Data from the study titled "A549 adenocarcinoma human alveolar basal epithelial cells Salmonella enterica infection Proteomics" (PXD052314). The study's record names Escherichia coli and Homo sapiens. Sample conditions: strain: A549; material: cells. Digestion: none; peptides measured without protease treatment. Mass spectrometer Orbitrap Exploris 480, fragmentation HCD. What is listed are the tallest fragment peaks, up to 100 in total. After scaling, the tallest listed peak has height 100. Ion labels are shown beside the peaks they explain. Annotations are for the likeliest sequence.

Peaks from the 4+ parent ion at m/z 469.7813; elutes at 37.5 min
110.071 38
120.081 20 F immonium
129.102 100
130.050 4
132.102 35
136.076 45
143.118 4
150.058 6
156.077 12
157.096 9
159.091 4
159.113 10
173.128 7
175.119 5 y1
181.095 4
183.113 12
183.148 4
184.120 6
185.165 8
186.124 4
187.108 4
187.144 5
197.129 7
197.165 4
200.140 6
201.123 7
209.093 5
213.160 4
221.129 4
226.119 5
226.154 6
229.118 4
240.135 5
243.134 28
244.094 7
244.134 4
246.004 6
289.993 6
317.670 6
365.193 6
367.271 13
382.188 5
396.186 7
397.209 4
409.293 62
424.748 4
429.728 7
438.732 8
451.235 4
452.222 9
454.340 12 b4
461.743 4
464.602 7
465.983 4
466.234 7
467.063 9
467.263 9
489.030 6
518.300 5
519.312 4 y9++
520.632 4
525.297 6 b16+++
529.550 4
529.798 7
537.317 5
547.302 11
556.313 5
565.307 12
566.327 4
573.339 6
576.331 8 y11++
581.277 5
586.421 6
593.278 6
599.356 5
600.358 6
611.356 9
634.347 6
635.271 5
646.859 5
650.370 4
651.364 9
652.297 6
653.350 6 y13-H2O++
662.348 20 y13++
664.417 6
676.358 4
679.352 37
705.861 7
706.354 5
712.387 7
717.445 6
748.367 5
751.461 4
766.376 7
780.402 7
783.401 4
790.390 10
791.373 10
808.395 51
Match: KLVLVGDGGTGKTTFVKR
Chance of being right: 0.90
Modified residues: none; Formula: C84H146N24O24; Calculated monoisotopic mass: 1875.0942 Da; Mass error: +1.0 ppm; Share of listed intensity explained: 8%; Bond coverage: 6 of 17; Protein's organism: Homo sapiens; Measured neutral mass: 1875.096 Da; Stretches of unproven order: K1-L4, G6-D7, T10-V16